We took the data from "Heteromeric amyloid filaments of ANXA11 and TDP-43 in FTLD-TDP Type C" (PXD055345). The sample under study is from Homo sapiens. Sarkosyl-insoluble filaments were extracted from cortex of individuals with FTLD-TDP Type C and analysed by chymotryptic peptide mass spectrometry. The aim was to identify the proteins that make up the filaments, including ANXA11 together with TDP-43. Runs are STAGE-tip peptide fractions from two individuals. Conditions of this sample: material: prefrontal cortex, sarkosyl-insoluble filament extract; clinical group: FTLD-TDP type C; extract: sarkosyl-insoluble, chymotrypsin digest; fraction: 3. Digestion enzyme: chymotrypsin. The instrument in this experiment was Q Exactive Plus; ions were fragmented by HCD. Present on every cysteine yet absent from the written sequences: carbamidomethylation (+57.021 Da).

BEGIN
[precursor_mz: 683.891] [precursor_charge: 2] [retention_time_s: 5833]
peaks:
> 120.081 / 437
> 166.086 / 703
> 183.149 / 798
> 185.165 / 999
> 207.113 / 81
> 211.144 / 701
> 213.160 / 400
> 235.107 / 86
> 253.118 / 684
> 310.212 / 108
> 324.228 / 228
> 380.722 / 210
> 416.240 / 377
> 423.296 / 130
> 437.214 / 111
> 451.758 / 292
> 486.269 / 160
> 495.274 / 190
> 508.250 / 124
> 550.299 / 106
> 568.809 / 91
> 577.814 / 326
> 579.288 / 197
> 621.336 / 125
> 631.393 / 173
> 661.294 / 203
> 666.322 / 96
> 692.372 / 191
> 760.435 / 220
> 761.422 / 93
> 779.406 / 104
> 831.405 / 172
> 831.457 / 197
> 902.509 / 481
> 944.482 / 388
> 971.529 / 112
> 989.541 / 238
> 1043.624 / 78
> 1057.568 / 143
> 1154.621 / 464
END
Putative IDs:
* VLPLLGLHEAASF (confidence 99%)
Modified residues: none; Cleavages seen: 8 of 12; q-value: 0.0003; Source protein: Transmembrane protein 33 (TMEM33, P57088); Protein positions: 42-54; Protein's organism: Homo sapiens; Neutral mass: 1365.767 Da; Order not fixed by the main ion series: V1-L2, G6-L7, H8-A10
Matched peaks: 185.165 a2; 183.149 internal LP-CO; 166.086 y1; 211.144 internal LP; 253.118 y2; 1154.621 y11; 120.081 F immonium; 213.160 b2; 944.482 y9; 577.814 y11++; 324.228 internal LPL; 661.294 y6; 631.393 internal PLLGLH; 831.405 y8; 1057.568 y10; 423.296 b4; 437.214 internal GLHE; 310.212 b3; 568.809 y11-H2O++; 235.107 y2-H2O; 1043.624 b10